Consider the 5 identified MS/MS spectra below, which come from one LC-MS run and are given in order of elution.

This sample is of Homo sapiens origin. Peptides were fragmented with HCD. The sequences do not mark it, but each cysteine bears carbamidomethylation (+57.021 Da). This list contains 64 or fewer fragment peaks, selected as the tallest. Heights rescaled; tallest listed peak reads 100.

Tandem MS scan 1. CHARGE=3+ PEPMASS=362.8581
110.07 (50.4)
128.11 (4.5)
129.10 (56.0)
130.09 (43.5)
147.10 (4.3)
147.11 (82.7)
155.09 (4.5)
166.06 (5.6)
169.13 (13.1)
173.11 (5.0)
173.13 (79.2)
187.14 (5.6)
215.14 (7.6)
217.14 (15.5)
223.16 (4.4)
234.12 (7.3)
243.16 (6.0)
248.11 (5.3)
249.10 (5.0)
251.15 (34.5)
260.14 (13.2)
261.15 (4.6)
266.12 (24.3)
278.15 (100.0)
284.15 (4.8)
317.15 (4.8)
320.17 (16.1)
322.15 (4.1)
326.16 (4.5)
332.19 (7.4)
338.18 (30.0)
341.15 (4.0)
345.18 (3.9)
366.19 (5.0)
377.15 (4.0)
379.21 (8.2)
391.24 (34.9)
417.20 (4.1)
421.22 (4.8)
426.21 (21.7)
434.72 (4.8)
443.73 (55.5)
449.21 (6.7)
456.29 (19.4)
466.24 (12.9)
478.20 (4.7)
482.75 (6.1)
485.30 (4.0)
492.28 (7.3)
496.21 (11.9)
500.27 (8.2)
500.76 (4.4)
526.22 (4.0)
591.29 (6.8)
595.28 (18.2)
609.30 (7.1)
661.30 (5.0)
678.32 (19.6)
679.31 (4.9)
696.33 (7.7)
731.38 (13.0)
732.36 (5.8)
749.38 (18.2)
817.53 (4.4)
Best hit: SLHQETIMK
Confidence in the match: 99%
Chemical formula: C46H79N13O15S
Observed mass: 1085.552 Da
Residues whose order the peaks leave open: none
Labelled peaks: 147.11 y1 | 278.15 y2 | 391.24 y3 | 492.28 y4 | 749.38 y6 | 443.73 y7++ | 500.27 y8++ | 338.18 b3 | 466.24 b4 | 595.28 b5 | 696.33 b6 | 129.10 y1-H2O | 130.09 y1-NH3 | 260.14 y2-H2O | 731.38 y6-H2O | 732.36 y6-NH3 | 366.19 y6-H2O++ | 434.72 y7-H2O++ | 320.17 b3-H2O | 449.21 b4-NH3 | 678.32 b6-H2O | 173.13 a2 | 187.14 internal TI-CO | 215.14 internal TI | 223.16 internal LH-CO | 251.15 internal LH | 266.12 internal HQ | 379.21 internal LHQ | 496.21 internal HQET | 110.07 H immonium

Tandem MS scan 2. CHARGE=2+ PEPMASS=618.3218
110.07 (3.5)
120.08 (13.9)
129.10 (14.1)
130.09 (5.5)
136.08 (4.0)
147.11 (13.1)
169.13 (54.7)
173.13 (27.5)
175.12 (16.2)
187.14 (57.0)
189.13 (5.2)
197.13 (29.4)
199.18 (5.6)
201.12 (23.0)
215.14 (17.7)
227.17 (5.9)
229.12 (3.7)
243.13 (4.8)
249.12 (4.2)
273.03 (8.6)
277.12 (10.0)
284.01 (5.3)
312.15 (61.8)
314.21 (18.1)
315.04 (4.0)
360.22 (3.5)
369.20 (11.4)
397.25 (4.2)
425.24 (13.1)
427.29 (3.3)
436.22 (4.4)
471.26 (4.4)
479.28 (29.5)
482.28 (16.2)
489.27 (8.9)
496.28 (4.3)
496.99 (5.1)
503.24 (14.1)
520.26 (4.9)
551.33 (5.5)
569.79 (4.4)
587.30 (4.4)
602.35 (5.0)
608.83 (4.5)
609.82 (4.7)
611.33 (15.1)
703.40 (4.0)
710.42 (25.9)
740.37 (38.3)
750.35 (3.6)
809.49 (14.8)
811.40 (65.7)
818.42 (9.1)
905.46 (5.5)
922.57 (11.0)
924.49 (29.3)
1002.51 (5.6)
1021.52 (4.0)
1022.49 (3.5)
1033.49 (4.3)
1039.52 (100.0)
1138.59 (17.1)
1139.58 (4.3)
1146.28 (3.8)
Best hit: PVDLAEELGHR
Confidence in the match: 99%
Chemical formula: C53H86N16O18
Observed mass: 1234.629 Da
Residues whose order the peaks leave open: G9-H10
Labelled peaks: 175.12 y1 | 369.20 y3 | 482.28 y4 | 611.33 y5 | 740.37 y6 | 811.40 y7 | 924.49 y8 | 1039.52 y9 | 520.26 y9++ | 1138.59 y10 | 569.79 y10++ | 197.13 b2 | 312.15 b3 | 425.24 b4 | 496.28 b5 | 1022.49 y9-NH3 | 169.13 a2 | 397.25 a4 | 201.12 internal DL-CO | 215.14 internal EL-CO | 229.12 internal DL | 243.13 internal EL | 110.07 H immonium

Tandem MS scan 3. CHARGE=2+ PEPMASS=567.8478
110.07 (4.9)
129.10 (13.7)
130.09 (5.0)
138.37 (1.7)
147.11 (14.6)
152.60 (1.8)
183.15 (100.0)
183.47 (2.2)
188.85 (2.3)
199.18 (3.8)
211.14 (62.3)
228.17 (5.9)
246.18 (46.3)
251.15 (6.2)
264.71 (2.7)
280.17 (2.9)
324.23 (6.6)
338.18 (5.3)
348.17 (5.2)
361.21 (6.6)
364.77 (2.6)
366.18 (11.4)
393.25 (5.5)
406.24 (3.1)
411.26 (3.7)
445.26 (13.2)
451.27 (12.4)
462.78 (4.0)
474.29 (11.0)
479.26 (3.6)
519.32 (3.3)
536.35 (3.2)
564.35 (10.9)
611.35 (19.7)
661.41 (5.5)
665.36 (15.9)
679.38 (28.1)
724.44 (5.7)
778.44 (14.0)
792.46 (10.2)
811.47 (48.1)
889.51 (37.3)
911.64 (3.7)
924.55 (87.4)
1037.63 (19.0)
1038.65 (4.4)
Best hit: PLLSLHLDVK
Confidence in the match: 99%
Chemical formula: C53H91N13O14
Observed mass: 1133.681 Da
Residues whose order the peaks leave open: none
Labelled peaks: 147.11 y1 | 246.18 y2 | 361.21 y3 | 474.29 y4 | 611.35 y5 | 724.44 y6 | 811.47 y7 | 406.24 y7++ | 924.55 y8 | 462.78 y8++ | 1037.63 y9 | 519.32 y9++ | 211.14 b2 | 324.23 b3 | 411.26 b4 | 661.41 b6 | 889.51 b8 | 445.26 b8++ | 129.10 y1-H2O | 130.09 y1-NH3 | 228.17 y2-H2O | 393.25 b4-H2O | 183.15 a2 | 251.15 internal LH | 338.18 internal SLH | 366.18 internal HLD | 451.27 internal LSLH | 479.26 internal LHLD | 110.07 H immonium

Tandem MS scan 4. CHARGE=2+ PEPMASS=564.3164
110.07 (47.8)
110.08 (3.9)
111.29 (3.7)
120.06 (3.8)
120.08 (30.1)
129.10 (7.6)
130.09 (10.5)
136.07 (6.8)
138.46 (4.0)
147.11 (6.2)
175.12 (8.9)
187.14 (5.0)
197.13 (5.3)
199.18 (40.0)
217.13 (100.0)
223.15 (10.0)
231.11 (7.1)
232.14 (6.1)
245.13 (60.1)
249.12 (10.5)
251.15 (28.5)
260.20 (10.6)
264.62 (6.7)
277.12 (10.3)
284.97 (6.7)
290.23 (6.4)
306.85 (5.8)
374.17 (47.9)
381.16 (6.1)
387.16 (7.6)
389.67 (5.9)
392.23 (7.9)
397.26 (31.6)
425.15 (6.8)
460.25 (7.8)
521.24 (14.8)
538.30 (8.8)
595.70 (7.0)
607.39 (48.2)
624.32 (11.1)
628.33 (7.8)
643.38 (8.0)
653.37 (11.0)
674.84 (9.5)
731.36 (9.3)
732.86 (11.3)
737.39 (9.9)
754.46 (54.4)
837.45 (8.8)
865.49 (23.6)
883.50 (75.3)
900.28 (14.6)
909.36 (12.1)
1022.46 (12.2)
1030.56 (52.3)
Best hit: PFEFPLHLK
Confidence in the match: 99%
Chemical formula: C57H82N12O12
Observed mass: 1126.618 Da
Residues whose order the peaks leave open: P5-L6
Labelled peaks: 147.11 y1 | 260.20 y2 | 397.26 y3 | 607.39 y5 | 754.46 y6 | 883.50 y7 | 1030.56 y8 | 245.13 b2 | 374.17 b3 | 521.24 b4 | 129.10 y1-H2O | 130.09 y1-NH3 | 865.49 y7-H2O | 217.13 a2 | 223.15 internal LH-CO | 249.12 internal FE-CO | 251.15 internal LH | 277.12 internal FE | 110.07 H immonium | 120.08 F immonium

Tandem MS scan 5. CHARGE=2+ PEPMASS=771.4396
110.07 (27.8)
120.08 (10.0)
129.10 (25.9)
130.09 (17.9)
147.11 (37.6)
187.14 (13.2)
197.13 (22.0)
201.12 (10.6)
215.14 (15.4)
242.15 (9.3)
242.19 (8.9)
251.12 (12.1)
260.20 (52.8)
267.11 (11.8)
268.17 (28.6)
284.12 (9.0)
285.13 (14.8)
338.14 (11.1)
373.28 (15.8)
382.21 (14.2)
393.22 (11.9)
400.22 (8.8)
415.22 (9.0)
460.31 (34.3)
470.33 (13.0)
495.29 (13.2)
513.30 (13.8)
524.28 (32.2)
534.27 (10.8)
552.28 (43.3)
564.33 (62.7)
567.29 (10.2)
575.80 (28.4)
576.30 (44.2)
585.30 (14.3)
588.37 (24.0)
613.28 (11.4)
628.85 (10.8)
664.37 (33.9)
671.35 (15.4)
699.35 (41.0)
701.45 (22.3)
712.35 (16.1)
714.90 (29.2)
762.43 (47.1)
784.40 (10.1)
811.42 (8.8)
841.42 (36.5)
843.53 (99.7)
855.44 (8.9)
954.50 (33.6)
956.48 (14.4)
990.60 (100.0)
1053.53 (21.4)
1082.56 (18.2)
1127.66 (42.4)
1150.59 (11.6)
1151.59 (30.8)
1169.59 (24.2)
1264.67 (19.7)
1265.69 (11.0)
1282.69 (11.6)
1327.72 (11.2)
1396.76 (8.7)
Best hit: LTAEHFAALQSLLK
Confidence in the match: 99%
Chemical formula: C71H116N18O20
Observed mass: 1540.865 Da
Residues whose order the peaks leave open: none
Labelled peaks: 147.11 y1 | 260.20 y2 | 373.28 y3 | 460.31 y4 | 588.37 y5 | 701.45 y6 | 843.53 y8 | 990.60 y9 | 1127.66 y10 | 564.33 y10++ | 628.85 y11++ | 664.37 y12++ | 714.90 y13++ | 215.14 b2 | 552.28 b5 | 699.35 b6 | 841.42 b8 | 954.50 b9 | 1082.56 b10 | 1169.59 b11 | 585.30 b11++ | 1282.69 b12 | 129.10 y1-H2O | 130.09 y1-NH3 | 242.19 y2-H2O | 197.13 b2-H2O | 268.17 b3-H2O | 534.27 b5-H2O | 1151.59 b11-H2O | 576.30 b11-H2O++ | 1264.67 b12-H2O | 187.14 a2 | 524.28 a5 | 671.35 a6 | 762.43 precursor-H2O++ | 201.12 internal SL | 242.15 internal LQ | 267.11 internal EH | 285.13 internal HF | 338.14 internal AEH | 400.22 internal ALQS | 110.07 H immonium | 120.08 F immonium